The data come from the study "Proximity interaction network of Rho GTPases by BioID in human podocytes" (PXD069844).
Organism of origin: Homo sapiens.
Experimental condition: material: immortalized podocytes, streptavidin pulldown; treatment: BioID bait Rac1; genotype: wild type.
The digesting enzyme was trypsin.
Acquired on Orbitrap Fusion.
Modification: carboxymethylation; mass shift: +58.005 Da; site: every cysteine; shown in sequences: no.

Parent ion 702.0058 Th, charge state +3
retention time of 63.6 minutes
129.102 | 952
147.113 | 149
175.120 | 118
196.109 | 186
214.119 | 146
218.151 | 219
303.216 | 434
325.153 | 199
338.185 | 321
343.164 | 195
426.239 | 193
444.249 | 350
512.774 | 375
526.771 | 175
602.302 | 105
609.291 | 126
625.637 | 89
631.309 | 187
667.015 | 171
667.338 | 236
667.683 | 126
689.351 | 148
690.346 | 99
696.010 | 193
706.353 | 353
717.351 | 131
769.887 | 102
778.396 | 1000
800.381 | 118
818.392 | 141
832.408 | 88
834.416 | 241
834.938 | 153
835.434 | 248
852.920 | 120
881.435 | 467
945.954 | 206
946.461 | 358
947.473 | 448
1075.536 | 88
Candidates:
  (+27.99)-GKEGSALTEGAKEEGGEEVAK (likely, 70%)
  GK(+27.99)EGSALTEGAKEEGGEEVAK (long shot, 15%)
The fragments leave the site open.
Marked peaks (top candidate): 129.102 y1-H2O, 147.113 y1, 196.109 b2-H2O, 214.119 b2, 218.151 y2, 325.153 b3-H2O, 343.164 b3, 602.302 y12^2, 689.351 y7, 696.010 p-H2O^3, 717.351 y14^2, 800.381 y8-H2O, 818.392 y8, 852.920 y17^2, 881.435 y18^2, 945.954 y19^2, 946.461 y19^2+i, 1075.536 y10